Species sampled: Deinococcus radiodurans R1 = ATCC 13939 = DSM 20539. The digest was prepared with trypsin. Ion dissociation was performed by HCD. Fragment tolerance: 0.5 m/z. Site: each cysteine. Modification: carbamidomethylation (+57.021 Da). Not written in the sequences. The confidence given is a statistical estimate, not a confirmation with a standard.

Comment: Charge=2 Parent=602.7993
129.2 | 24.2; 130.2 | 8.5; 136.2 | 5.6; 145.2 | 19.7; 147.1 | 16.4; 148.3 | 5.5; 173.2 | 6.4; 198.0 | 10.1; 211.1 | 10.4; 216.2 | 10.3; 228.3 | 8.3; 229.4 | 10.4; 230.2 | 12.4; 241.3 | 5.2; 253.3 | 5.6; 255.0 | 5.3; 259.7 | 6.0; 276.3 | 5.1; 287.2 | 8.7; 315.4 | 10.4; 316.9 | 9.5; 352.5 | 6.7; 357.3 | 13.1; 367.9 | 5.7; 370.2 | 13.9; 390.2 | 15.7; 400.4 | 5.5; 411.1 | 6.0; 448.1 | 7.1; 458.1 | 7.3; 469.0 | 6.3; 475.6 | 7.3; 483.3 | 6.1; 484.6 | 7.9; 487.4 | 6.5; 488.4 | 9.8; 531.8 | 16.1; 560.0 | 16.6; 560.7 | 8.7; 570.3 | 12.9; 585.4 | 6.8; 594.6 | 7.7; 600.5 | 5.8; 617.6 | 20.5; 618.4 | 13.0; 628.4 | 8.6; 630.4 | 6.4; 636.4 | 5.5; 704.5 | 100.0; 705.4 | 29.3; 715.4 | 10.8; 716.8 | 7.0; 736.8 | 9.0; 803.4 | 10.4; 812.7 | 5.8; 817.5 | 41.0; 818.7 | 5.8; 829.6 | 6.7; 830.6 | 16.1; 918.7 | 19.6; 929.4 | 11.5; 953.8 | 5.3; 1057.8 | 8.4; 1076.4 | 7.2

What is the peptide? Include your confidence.
TANTLSGGEAQR
Confidence in the match: firm

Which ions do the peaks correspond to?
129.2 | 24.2 [n/a]; 130.2 | 8.5 [n/a]; 136.2 | 5.6 [n/a]; 145.2 | 19.7 [a2]; 147.1 | 16.4 [n/a]; 148.3 | 5.5 [n/a]; 173.2 | 6.4 [b2]; 198.0 | 10.1 [n/a]; 211.1 | 10.4 [n/a]; 216.2 | 10.3 [n/a]; 228.3 | 8.3 [n/a]; 229.4 | 10.4 [n/a]; 230.2 | 12.4 [n/a]; 241.3 | 5.2 [n/a]; 253.3 | 5.6 [n/a]; 255.0 | 5.3 [n/a]; 259.7 | 6.0 [n/a]; 276.3 | 5.1 [n/a]; 287.2 | 8.7 [b3]; 315.4 | 10.4 [n/a]; 316.9 | 9.5 [n/a]; 352.5 | 6.7 [n/a]; 357.3 | 13.1 [y3-17]; 367.9 | 5.7 [n/a]; 370.2 | 13.9 [b4-18]; 390.2 | 15.7 [n/a]; 400.4 | 5.5 [n/a]; 411.1 | 6.0 [n/a]; 448.1 | 7.1 [n/a]; 458.1 | 7.3 [n/a]; 469.0 | 6.3 [n/a]; 475.6 | 7.3 [n/a]; 483.3 | 6.1 [b5-18]; 484.6 | 7.9 [n/a]; 487.4 | 6.5 [n/a]; 488.4 | 9.8 [n/a]; 531.8 | 16.1 [n/a]; 560.0 | 16.6 [n/a]; 560.7 | 8.7 [n/a]; 570.3 | 12.9 [b6-18]; 585.4 | 6.8 [n/a]; 594.6 | 7.7 [n/a]; 600.5 | 5.8 [y6-17]; 617.6 | 20.5 [y6]; 618.4 | 13.0 [n/a]; 628.4 | 8.6 [b7-17]; 630.4 | 6.4 [n/a]; 636.4 | 5.5 [n/a]; 704.5 | 100.0 [y7]; 705.4 | 29.3 [y7 13C]; 715.4 | 10.8 [n/a]; 716.8 | 7.0 [n/a]; 736.8 | 9.0 [n/a]; 803.4 | 10.4 [n/a]; 812.7 | 5.8 [n/a]; 817.5 | 41.0 [y8]; 818.7 | 5.8 [y8 13C]; 829.6 | 6.7 [n/a]; 830.6 | 16.1 [n/a]; 918.7 | 19.6 [y9]; 929.4 | 11.5 [n/a]; 953.8 | 5.3 [n/a]; 1057.8 | 8.4 [n/a]; 1076.4 | 7.2 [n/a]

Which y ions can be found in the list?
y6, y7, y8 and y9.